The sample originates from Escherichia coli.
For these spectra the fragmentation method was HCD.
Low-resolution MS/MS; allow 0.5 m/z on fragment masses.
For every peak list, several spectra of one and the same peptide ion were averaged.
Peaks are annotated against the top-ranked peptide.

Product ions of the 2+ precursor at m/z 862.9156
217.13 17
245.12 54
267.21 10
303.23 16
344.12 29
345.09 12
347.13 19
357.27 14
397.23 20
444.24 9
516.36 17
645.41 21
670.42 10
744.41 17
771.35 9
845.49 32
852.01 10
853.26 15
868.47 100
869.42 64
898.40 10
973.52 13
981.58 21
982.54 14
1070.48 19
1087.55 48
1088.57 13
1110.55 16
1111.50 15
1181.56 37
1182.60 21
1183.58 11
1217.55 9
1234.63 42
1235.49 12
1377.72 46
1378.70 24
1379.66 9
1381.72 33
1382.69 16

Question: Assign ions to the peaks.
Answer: 217.13 [a2], 245.12 [b2], 303.23 [y2], 344.12 [b3], 516.36 [y4], 645.41 [y5], 744.41 [y6], 845.49 [y7], 973.52 [y8], 981.58 [b8], 982.54 [b8 13C], 1070.48 [y9-NH3], 1087.55 [y9], 1088.57 [y9 13C], 1181.56 [a10], 1217.55 [y10-NH3], 1234.63 [y10], 1235.49 [y10 13C], 1381.72 [y11], 1382.69 [y11 13C]

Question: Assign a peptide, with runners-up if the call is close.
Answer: DEVFFNQTVENVQR
Certainty: high

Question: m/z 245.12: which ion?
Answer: mz=245.12; ion=b2; description=the first 2 residues (DE), charge 1+

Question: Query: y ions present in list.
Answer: y2, y4, y5, y6, y7, y8, y9, y10 and y11.

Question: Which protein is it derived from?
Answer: HTH-type transcriptional regulator RutR (rutR, P0ACU2), residues 190 to 203.

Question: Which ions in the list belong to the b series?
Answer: b2, b3 and b8.